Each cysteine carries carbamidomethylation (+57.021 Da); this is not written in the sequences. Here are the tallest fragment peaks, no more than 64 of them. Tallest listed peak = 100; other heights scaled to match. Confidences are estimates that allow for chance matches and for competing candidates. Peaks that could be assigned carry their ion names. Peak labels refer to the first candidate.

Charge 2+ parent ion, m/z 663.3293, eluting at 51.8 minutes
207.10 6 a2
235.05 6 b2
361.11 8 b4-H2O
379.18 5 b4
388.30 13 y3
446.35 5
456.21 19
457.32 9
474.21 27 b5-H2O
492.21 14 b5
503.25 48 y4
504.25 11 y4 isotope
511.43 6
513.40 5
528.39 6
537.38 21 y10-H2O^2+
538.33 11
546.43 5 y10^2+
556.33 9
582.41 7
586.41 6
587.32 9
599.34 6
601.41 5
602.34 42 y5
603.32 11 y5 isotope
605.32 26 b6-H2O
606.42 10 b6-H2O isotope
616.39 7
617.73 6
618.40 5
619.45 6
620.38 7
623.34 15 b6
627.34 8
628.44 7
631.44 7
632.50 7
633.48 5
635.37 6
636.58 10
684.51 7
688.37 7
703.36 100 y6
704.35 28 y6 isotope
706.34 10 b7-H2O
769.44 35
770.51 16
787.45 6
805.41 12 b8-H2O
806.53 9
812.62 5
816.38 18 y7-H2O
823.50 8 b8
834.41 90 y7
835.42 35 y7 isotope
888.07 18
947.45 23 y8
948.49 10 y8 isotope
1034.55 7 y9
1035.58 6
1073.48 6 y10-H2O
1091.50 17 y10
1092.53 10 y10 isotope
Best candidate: SFGSLMTVDNVR [high]
Precursor mass error: -0.4 ppm
Intensity explained: 69%
Bonds covered: 8 of 11
Protein's organism: Trypanosoma cruzi
Residues the ladder does not order: S1-F2, N10-R12

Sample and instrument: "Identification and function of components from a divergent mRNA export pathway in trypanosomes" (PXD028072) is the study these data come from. Sampled organism(s): Trypanosoma cruzi Dm28c. Recorded for this sample: strain: Dm28c; genotype: wild type. Proteins were proteolysed with trypsin. The instrument used was LTQ Orbitrap XL ETD. The fragment scans are low resolution (about ±0.5 m/z).